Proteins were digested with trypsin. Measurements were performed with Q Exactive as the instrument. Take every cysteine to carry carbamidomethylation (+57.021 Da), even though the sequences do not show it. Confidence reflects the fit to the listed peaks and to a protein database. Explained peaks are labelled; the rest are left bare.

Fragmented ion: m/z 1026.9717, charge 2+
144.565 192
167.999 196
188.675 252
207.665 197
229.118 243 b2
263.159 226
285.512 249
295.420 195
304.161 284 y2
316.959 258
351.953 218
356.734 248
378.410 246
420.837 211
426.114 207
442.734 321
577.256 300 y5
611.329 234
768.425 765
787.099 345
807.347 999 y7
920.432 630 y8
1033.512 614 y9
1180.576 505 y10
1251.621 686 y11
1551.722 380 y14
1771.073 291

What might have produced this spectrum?
VEGTDGNEAFLLTEGSEER (near certain, 99%)

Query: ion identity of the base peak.
The ion y7 gives the peak at m/z 807.347; it corresponds to the last 7 residues (TEGSEER), charge 1+.